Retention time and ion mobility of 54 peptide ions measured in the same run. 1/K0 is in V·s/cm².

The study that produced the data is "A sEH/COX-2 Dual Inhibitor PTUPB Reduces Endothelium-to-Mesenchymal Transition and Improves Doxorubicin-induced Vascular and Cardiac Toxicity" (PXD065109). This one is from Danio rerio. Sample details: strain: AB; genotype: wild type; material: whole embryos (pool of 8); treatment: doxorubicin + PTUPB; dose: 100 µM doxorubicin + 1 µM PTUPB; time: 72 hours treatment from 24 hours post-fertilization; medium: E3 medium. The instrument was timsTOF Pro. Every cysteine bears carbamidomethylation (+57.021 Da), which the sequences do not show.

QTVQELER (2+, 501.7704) RT 23.6 min; 1/K0 = 0.829
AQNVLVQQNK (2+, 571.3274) RT 23.2 min; 1/K0 = 0.882
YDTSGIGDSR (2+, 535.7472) RT 22.8 min; 1/K0 = 0.833
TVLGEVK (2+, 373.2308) RT 26.2 min; 1/K0 = 0.719
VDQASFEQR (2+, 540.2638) RT 23.5 min; 1/K0 = 0.851
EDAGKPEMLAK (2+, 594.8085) RT 23.7 min; 1/K0 = 0.906
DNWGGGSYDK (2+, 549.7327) RT 24.2 min; 1/K0 = 0.829
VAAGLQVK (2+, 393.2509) RT 25.3 min; 1/K0 = 0.734
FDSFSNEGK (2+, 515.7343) RT 25.0 min; 1/K0 = 0.805
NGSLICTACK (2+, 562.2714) RT 26.4 min; 1/K0 = 0.829
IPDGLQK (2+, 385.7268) RT 24.5 min; 1/K0 = 0.712
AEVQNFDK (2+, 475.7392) RT 22.4 min; 1/K0 = 0.781
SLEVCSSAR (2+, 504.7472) RT 23.4 min; 1/K0 = 0.806
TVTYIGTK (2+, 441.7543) RT 25.2 min; 1/K0 = 0.765
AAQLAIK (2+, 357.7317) RT 25.6 min; 1/K0 = 0.691
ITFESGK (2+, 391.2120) RT 24.5 min; 1/K0 = 0.708
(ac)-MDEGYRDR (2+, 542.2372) RT 23.5 min; 1/K0 = 0.846
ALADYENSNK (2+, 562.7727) RT 22.6 min; 1/K0 = 0.832
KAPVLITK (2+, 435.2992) RT 25.2 min; 1/K0 = 0.759
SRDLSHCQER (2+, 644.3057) RT 17.7 min; 1/K0 = 0.892
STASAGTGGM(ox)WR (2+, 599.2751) RT 23.0 min; 1/K0 = 0.848
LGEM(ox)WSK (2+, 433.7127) RT 25.5 min; 1/K0 = 0.764
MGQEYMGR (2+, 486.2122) RT 23.4 min; 1/K0 = 0.781
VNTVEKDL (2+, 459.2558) RT 26.3 min; 1/K0 = 0.770
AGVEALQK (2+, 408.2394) RT 22.9 min; 1/K0 = 0.708
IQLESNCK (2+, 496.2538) RT 22.9 min; 1/K0 = 0.813
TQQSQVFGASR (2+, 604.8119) RT 24.6 min; 1/K0 = 0.862
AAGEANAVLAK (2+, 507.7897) RT 24.5 min; 1/K0 = 0.819
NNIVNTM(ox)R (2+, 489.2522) RT 21.0 min; 1/K0 = 0.804
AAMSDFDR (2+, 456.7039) RT 25.7 min; 1/K0 = 0.769
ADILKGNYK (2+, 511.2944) RT 26.1 min; 1/K0 = 0.816
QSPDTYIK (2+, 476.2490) RT 25.0 min; 1/K0 = 0.800
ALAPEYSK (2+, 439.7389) RT 23.7 min; 1/K0 = 0.759
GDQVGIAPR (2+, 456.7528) RT 24.4 min; 1/K0 = 0.779
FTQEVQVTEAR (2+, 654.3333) RT 53.2 min; 1/K0 = 0.918
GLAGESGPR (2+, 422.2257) RT 20.1 min; 1/K0 = 0.727
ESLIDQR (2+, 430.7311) RT 25.1 min; 1/K0 = 0.764
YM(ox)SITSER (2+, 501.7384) RT 22.3 min; 1/K0 = 0.794
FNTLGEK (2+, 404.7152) RT 23.8 min; 1/K0 = 0.734
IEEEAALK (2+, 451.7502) RT 24.3 min; 1/K0 = 0.755
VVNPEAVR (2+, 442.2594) RT 24.1 min; 1/K0 = 0.760
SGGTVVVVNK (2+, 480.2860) RT 24.2 min; 1/K0 = 0.774
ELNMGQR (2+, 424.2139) RT 21.8 min; 1/K0 = 0.738
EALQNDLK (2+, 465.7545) RT 24.9 min; 1/K0 = 0.803
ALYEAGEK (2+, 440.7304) RT 22.4 min; 1/K0 = 0.767
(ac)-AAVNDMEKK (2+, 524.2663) RT 24.0 min; 1/K0 = 0.844
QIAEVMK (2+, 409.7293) RT 25.8 min; 1/K0 = 0.806
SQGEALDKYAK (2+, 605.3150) RT 23.2 min; 1/K0 = 0.885
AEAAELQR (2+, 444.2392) RT 20.3 min; 1/K0 = 0.769
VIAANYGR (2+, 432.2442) RT 23.4 min; 1/K0 = 0.792
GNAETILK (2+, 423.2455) RT 26.1 min; 1/K0 = 0.752
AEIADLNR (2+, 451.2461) RT 26.4 min; 1/K0 = 0.768
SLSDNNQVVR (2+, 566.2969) RT 23.3 min; 1/K0 = 0.836
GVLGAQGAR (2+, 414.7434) RT 22.3 min; 1/K0 = 0.739